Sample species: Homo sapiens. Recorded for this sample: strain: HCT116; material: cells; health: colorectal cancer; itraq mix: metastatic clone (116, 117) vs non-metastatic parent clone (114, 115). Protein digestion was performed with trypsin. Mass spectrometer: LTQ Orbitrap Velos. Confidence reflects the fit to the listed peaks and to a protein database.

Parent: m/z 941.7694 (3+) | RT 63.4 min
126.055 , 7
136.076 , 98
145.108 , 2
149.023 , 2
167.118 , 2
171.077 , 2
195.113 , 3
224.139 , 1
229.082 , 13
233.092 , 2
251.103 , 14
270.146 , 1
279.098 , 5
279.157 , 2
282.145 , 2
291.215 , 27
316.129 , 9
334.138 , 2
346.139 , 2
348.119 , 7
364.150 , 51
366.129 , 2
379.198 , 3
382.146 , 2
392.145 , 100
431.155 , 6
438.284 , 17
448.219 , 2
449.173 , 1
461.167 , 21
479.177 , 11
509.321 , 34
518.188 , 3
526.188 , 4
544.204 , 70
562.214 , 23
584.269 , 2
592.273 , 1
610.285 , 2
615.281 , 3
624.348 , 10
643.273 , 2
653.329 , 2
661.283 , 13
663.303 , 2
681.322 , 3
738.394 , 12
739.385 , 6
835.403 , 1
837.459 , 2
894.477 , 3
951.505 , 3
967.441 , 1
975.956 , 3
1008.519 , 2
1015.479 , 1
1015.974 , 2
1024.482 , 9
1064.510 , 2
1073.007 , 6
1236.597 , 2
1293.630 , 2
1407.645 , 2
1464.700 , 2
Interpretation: (+42.01)-ADYSTVPPPSSGSAGGGGGGGGGGGVNDAFK(+144.10) (firm, 99%)
Modified residues: acetylation on the N-terminus and an iTRAQ 4-plex tag on K31
Molecular formula: C116[13C]3H179N34[15N]O45
Calculated mass: 2822.2865 Da
Precursor error: -0.1 ppm
Matched intensity: 78%
Protein: Far upstream element-binding protein 1 (FUBP1, Q96AE4)
Position in protein: 2-32
Protein's organism: Homo sapiens
Order taken from the database: A1-D2, T5-V6, P9-A14
Ion assignments: 291.215 y1, 438.284 y2, 509.321 y3, 624.348 y4, 738.394 y5, 837.459 y6, 894.477 y7, 951.505 y8, 1008.519 y9, 1293.630 y14, 1464.700 y17, 975.956 y23^2, 1024.482 y24^2, 1073.007 y25^2, 229.082 b2, 392.145 b3, 479.177 b4, 967.441 y23-NH3^2, 1015.479 y24-H2O^2, 1015.974 y24-NH3^2, 461.167 b4-H2O, 562.214 b5-H2O, 661.283 b6-H2O, 364.150 a3, 167.118 internal-PP-CO, 195.113 internal-PP, 233.092 internal-YS-H2O, 251.103 internal-YS, 279.098 internal-DY, 282.145 internal-PPS, 334.138 internal-DAF, 348.119 internal-DYS-H2O, 366.129 internal-DYS, 379.198 internal-PPPS, 136.076 imm. Y, 145.108 whole tag